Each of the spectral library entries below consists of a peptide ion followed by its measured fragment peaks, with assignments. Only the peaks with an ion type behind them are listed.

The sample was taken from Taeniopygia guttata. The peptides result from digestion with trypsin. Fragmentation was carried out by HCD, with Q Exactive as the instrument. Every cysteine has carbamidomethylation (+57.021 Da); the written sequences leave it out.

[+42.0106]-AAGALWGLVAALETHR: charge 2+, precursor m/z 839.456
(159.092,3) "Imm-W"
(175.119,9) "y1"
(185.092,9) "b2"
(200.103,2) "internal AGA"
(242.113,59) "b3"
(244.108,2) "internal WG"
(285.158,2) "a4"
(312.178,3) "y2"
(313.150,100) "b4"
(357.191,5) "internal LWG"
(413.226,6) "y3"
(426.234,32) "b5"
(542.267,5) "y4"
(612.312,11) "b6"
(655.352,7) "y5"
(669.333,14) "b7"
(726.389,12) "y6"
(782.417,3) "b8"
(797.425,28) "y7"
(881.486,1) "b9"
(896.493,23) "y8"
(1009.577,10) "y9"
(1066.599,56) "y10"
(1252.679,38) "y11"
(1365.764,9) "y12"
Est. probability: 99%

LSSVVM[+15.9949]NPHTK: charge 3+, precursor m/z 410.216
(86.097,100) "Imm-L/I"
(87.056,5) "Imm-N"
(110.072,4) "Imm-H"
(129.103,11) "y1-18"
(130.086,7) "y1-17"
(147.076,3) "internal SS-28"
(147.113,14) "y1"
(159.113,23) "internal SV-28"
(171.149,5) "internal VV-28"
(173.129,19) "a2"
(175.072,6) "internal SS"
(183.113,3) "b2-18"
(187.108,11) "internal SV"
(199.144,2) "internal VV"
(201.123,23) "b2"
(235.118,5) "internal PH"
(248.160,7) "y2"
(256.129,9) "internal SSV-18"
(262.086,2) "internal M[+15.9949]N"
(274.140,4) "internal SSV"
(385.221,5) "y3"
(482.272,11) "y4"
(596.312,5) "y5"
(679.350,4) "y6-64"
(743.353,12) "y6"
(778.419,8) "y7-64"
(842.420,14) "y7"
Est. probability: 99%

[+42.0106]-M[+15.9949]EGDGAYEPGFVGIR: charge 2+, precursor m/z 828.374
(120.081,38) "Imm-F"
(136.076,28) "Imm-Y"
(158.092,16) "y1-17"
(175.119,100) "y1"
(190.053,64) "b1"
(345.223,13) "y3"
(359.118,16) "internal EGDG"
(548.165,23) "b5"
(745.438,83) "y7"
(874.481,30) "y8"
(1037.542,40) "y9"
Est. probability: 99%

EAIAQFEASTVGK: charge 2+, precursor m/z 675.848
(101.071,18) "Imm-Q"
(102.055,9) "a1"
(120.081,11) "Imm-F"
(129.102,7) "y1-18"
(147.113,3) "y1"
(157.133,9) "internal AI-28"
(173.092,33) "a2"
(183.077,26) "b2-18"
(185.128,12) "internal AI"
(186.124,6) "y2-18"
(200.103,21) "internal AQ"
(201.087,100) "b2"
(204.134,32) "y2"
(277.118,5) "internal FE"
(296.160,35) "b3-18"
(303.204,14) "y3"
(313.187,9) "internal IAQ"
(314.170,27) "b3"
(348.156,5) "internal FEA"
(367.198,14) "b4-18"
(385.209,7) "b4"
(404.249,12) "y4"
(491.283,18) "y5"
(562.317,21) "y6"
(691.363,21) "y7"
(838.432,55) "y8"
(948.478,3) "y9-18"
(949.458,14) "y9-17"
(966.490,24) "y9"
(1037.526,46) "y10"
Est. probability: 99%